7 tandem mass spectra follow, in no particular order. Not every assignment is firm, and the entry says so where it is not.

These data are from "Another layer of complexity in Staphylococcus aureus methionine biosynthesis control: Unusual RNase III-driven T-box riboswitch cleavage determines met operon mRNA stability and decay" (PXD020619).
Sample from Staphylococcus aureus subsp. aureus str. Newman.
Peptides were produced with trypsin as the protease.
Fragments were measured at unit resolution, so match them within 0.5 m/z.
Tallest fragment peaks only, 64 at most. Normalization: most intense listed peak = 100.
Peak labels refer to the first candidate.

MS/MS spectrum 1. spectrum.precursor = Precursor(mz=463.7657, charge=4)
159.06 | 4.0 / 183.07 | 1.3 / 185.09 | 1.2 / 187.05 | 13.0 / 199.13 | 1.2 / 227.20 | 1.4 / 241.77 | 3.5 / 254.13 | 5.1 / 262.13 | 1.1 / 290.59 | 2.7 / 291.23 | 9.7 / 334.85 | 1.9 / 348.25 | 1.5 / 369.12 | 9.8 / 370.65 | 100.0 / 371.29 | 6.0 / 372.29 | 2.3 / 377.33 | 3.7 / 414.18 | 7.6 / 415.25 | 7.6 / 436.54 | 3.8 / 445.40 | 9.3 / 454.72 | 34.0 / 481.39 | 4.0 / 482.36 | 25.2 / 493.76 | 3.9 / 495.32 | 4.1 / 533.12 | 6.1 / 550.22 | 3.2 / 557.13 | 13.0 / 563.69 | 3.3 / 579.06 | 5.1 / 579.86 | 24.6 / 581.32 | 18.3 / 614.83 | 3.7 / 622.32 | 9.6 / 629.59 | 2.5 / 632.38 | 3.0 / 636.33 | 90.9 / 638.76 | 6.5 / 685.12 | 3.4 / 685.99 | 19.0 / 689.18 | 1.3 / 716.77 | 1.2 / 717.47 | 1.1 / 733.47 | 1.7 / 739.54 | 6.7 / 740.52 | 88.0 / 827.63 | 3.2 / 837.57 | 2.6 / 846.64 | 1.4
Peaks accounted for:
y2	254.13
y3	369.12
y4	482.36
y4++	241.77
y5	581.32
y5++	291.23
b13++	636.33
b14++	685.99
b12++ or y17+++	579.86
Possible peptides:
1. DTSLR[Label:13C(6)15N(4)]VPHGAGGIVLDVK[Label:13C(6)15N(2)] (very likely, 90%)
Formula: C68[13C]12H136N18[15N]6O25 | Calculated monoisotopic mass: 1851.0333 Da | Share of listed intensity explained: 35% | Backbone bonds with an ion: 4 of 17 | Source protein: DNA-directed RNA polymerase subunit beta (rpoB, A6QEJ4)

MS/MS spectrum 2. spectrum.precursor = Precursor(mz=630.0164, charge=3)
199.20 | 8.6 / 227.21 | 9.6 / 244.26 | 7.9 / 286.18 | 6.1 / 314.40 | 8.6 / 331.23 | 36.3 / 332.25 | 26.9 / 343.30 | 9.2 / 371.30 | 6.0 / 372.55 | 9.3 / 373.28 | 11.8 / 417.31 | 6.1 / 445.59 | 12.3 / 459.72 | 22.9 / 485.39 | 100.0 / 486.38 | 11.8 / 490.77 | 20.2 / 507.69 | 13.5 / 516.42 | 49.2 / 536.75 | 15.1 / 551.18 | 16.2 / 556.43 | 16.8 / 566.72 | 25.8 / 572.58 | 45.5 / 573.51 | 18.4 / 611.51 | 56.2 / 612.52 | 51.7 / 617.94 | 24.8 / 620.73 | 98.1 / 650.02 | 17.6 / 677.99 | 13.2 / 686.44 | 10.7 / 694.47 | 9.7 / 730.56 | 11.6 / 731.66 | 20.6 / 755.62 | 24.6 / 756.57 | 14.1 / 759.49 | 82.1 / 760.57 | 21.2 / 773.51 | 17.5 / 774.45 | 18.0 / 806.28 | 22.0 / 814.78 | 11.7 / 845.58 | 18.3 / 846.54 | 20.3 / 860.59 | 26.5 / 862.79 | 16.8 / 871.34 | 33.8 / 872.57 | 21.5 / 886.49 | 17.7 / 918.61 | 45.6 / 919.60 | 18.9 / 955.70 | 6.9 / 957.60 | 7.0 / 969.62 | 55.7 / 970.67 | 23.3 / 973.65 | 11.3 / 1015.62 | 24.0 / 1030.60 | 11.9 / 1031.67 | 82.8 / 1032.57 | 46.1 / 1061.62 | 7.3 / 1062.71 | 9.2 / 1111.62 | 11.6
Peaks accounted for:
y3	331.23
y5	516.42
y7	759.49
y9	969.62
y9++	485.39
b5++	286.18
b7	755.62
b8	918.61
b8++	459.72
b9	1015.62
b12++	686.44
b15++	814.78
b16++	871.34
y7-H2O++	371.30
b7 isotope	756.57
y7 isotope	760.57
b8 isotope	919.60
y9 isotope	970.67
Possible peptides:
1. VKITQANYPLNEGQAIK with an M+1 precursor (near certain, 99%)
Formula: C84H139N23O26 | Calculated monoisotopic mass: 1886.0262 Da | Share of listed intensity explained: 38% | Backbone bonds with an ion: 9 of 16 | Source protein: Threonylcarbamoyladenosine tRNA methylthiotransferase MtaB (NWMN_1479, A0A0H3K8E8)

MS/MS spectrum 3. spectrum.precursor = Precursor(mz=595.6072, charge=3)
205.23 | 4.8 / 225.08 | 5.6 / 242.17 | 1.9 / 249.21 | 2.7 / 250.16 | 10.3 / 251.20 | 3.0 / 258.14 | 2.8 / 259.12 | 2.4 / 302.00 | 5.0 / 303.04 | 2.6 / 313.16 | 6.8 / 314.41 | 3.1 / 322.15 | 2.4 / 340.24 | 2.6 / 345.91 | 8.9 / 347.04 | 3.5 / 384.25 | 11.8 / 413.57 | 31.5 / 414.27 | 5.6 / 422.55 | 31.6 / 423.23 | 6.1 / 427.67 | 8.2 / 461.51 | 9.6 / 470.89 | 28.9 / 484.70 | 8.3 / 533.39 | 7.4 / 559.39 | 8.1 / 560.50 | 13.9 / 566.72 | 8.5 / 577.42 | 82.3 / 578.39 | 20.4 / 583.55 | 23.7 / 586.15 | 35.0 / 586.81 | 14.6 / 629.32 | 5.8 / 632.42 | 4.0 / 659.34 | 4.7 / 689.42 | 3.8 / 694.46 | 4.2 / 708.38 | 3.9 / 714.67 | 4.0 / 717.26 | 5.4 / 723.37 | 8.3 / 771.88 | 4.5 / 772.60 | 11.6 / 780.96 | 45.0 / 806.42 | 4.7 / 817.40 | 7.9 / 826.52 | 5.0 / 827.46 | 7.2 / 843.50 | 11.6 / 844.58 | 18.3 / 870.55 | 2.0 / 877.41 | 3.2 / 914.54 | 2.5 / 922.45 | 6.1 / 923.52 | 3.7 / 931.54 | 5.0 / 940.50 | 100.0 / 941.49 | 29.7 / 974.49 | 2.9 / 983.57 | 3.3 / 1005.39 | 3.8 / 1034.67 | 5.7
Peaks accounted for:
y2	242.17
y4	533.39
y5	632.42
y7	817.40
y8	931.54
y12++	723.37
y13++	780.96
y14+++	566.72
b3	340.24
b6	717.26
b7++	427.67
b8++	484.70
b10++	577.42
b12++	708.38
b13++	772.60
b3-H2O	322.15
b4-H2O	423.23
Possible peptides:
1. SHDTFEHNGQVYQSK[Label:13C(6)15N(2)] (near certain, 99%)
Formula: C70[13C]6H109N21[15N]2O27 | Calculated monoisotopic mass: 1783.8005 Da | Share of listed intensity explained: 29% | Backbone bonds with an ion: 10 of 14 | Source protein: Ribonuclease Z (rnz, A6QH51)

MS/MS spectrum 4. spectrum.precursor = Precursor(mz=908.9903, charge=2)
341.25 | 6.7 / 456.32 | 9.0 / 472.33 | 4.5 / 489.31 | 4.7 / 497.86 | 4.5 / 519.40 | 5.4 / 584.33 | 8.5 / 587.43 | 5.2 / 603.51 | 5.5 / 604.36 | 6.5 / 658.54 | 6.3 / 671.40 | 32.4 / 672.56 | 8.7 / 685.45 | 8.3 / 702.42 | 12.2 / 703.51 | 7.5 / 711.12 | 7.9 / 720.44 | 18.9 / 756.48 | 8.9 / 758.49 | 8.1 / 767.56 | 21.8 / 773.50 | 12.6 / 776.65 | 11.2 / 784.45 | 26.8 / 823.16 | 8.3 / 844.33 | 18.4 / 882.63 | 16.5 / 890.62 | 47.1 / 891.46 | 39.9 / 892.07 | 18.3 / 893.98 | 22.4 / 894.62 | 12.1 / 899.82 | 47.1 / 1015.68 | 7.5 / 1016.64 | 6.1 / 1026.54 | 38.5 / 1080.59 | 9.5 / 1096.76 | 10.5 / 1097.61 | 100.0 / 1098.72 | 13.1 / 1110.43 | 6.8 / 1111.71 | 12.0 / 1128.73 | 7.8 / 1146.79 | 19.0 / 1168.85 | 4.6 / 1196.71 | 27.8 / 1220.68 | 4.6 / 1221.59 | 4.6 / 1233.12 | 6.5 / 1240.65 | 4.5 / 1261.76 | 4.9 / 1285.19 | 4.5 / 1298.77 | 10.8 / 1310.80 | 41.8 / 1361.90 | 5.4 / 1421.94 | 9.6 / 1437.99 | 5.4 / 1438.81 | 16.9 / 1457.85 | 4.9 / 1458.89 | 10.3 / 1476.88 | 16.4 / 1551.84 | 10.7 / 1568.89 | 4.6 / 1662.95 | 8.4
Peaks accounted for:
y3	341.25
y4	456.32
y5	584.33
y6	671.40
y7	784.45
y9	1026.54
y10	1097.61
y11	1196.71
y12	1310.80
y13	1438.81
y14	1551.84
y14++	776.65
b6	720.44
b10	1146.79
b12	1361.90
b13	1476.88
b15	1662.95
y8-H2O	894.62
y10-NH3	1080.59
y13-H2O++	711.12
b4-H2O	489.31
b5-H2O	603.51
b5-NH3	604.36
b6-H2O	702.42
b7-H2O	773.50
b9-H2O	1015.68
b10-H2O	1128.73
b13-H2O	1458.89
y7-NH3 or y14-H2O++	767.56
parent-H2O++	899.82
y6 isotope	672.56
y10 isotope	1098.72
Possible peptides:
1. EK[Label:13C(6)15N(2)]LQNVANQLSQDSVK[Label:13C(6)15N(2)] (near certain, 99%)
Formula: C63[13C]12H129N19[15N]4O28 | Calculated monoisotopic mass: 1815.9661 Da | Share of listed intensity explained: 64% | Backbone bonds with an ion: 12 of 15 | Source protein: NAD-dependent epimerase/dehydratase (NWMN_2375, A0A0H3KAF8)

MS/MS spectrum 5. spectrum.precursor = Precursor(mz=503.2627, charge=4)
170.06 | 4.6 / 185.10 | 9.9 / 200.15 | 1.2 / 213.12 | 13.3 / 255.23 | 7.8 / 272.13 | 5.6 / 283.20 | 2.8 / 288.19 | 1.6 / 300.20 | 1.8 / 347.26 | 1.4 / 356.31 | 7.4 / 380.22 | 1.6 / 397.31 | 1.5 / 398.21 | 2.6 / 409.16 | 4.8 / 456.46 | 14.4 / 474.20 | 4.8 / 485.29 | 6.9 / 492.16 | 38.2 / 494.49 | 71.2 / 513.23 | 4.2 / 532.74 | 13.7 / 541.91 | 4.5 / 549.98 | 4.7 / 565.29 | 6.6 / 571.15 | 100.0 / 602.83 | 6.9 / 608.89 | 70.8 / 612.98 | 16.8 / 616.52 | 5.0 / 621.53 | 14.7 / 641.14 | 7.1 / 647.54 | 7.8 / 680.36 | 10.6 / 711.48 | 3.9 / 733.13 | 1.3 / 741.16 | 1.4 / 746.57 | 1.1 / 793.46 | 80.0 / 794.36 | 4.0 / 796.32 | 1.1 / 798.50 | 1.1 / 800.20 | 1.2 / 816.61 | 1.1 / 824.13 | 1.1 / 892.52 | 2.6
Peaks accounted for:
y6	711.48
y6++	356.31
y8++	456.46
y11++	612.98
y11+++	409.16
y14+++	494.49
y15+++	532.74
y16+++	571.15
y17+++	608.89
y7-NH3	793.46
b3-NH3	398.21
b4-NH3	513.23
a2	272.13
y7-NH3 isotope	794.36
Possible peptides:
1. WLN[Deamidated]DGAKPTDTVHNILSK (very likely, 95%)
Formula: C89H140N24O29 | Calculated monoisotopic mass: 2009.0218 Da | Share of listed intensity explained: 69% | Backbone bonds with an ion: 7 of 17 | Source protein: Small ribosomal subunit protein bS16 (rpsP, A6QGD8)

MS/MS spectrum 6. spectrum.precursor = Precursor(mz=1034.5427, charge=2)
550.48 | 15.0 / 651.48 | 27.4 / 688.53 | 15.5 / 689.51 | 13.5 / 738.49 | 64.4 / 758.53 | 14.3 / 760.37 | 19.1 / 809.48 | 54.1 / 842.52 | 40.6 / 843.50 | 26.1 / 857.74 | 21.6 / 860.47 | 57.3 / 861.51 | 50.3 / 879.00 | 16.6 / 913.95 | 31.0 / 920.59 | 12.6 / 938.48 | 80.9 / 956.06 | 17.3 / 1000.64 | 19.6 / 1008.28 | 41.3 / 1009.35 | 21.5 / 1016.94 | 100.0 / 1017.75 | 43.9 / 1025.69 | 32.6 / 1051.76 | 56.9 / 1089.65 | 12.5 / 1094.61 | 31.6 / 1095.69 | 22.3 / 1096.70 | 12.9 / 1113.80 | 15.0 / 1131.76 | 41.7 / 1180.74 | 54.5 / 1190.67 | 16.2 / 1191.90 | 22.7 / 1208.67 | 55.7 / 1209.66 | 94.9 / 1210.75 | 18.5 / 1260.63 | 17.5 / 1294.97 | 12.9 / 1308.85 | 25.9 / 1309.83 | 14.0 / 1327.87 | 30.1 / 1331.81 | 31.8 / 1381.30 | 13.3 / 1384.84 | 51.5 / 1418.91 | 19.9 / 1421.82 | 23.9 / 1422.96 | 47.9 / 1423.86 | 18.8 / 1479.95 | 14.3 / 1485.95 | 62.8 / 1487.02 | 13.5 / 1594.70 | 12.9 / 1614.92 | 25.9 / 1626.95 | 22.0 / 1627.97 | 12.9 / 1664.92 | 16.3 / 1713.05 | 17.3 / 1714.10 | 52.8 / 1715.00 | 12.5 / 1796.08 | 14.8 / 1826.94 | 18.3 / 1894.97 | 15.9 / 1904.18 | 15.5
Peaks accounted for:
y6	688.53
y8	860.47
y10	1094.61
y11	1209.66
y12	1308.85
y13	1422.96
y15	1626.95
y16++	857.74
y17	1826.94
y17++	913.95
b7	760.37
b11	1208.67
b15	1594.70
b8-NH3	842.52
b11-H2O	1190.67
parent-H2O++	1025.69
y10 isotope	1095.69
y11 isotope	1210.75
y12 isotope	1309.83
y13 isotope	1423.86
y15 isotope	1627.97
Possible peptides:
1. QLISGFNVN[Deamidated]SFGDVDLTIK (likely, 65%)
2. QLISGFNVNSFGDVDLTIK with an M+1 precursor (long shot, 25%)
The extra dalton could be deamidation or an isotope peak.
Source protein: Uncharacterized peptidase SAV1708 (SAV1708, Q99TF5)

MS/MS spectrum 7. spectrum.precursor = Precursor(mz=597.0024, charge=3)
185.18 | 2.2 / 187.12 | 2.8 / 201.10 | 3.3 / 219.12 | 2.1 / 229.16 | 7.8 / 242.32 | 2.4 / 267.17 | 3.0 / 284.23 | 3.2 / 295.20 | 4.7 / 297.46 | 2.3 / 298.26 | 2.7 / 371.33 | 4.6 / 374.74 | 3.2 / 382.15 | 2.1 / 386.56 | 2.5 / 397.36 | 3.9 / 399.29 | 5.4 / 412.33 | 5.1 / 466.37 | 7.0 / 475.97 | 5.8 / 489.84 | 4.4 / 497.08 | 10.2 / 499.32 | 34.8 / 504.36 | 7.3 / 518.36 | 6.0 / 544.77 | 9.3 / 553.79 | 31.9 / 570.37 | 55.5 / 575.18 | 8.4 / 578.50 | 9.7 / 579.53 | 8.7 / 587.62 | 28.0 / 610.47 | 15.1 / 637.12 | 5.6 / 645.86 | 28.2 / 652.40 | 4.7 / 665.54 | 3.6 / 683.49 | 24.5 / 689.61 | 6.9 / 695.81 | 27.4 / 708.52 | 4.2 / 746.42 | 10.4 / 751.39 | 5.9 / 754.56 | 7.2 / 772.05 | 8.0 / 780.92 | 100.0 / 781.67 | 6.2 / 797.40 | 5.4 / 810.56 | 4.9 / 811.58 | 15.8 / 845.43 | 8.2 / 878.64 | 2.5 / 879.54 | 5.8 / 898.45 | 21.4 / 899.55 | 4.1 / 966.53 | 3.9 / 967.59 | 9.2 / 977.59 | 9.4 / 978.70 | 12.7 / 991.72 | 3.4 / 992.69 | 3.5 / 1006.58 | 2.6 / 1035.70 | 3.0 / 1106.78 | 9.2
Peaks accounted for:
y1	185.18
y2	298.26
y3	412.33
y4	499.32
y5	570.37
y6	683.49
y7	754.56
y8	811.58
y12++	652.40
y13++	695.81
y15++	780.92
y16++	845.43
b2	229.16
b4	399.29
b7	751.39
b8	879.54
b9	978.70
b9++	489.84
b10	1035.70
b10++	518.36
b11	1106.78
b11++	553.79
b12++	610.47
b13++	645.86
b14++	689.61
b15++	746.42
y6-H2O	665.54
y15-H2O++	772.05
a2	201.10
a4	371.33
Possible peptides:
1. VEGISK[Label:13C(6)15N(2)]EQVGALASNIR[Label:13C(6)15N(4)] (near certain, 99%)
Formula: C63[13C]12H131N17[15N]6O26 | Calculated monoisotopic mass: 1787.9860 Da | Share of listed intensity explained: 68% | Backbone bonds with an ion: 14 of 16 | Source protein: Large ribosomal subunit protein uL6 (rplF, A6QJ77)